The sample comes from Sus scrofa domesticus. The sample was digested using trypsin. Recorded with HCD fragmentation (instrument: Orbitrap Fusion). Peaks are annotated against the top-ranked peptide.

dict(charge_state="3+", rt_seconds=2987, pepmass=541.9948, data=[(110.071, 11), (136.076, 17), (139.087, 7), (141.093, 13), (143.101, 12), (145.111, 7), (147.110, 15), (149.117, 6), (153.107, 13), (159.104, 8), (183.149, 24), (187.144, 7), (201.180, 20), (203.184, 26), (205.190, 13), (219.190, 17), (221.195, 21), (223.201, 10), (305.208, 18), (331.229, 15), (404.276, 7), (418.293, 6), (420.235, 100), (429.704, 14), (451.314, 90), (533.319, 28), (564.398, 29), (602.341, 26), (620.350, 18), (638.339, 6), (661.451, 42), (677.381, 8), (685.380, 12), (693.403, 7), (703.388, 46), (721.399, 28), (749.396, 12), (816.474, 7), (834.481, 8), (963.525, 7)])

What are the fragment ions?
451.314 y1; 564.398 y2; 661.451 y3; 331.229 y3(2+); 420.235 b1; 533.319 b2; 620.350 b3; 721.399 b4; 834.481 b5; 963.525 b6; 602.341 b3-18; 703.388 b4-18; 816.474 b5-18; 693.403 a4; 305.208 intact tag

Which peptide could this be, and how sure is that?
[+304.2054]-DISTLEPLK[+304.2054], probability 99%

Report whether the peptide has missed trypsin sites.
None were missed.

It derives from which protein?
Acidic leucine-rich nuclear phosphoprotein 32 family member (A0A8D0T8X4), residues 102 to 110 (shared; other genes: 12).

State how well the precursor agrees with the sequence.
Calc. m/z 541.9974, error -4.8 ppm.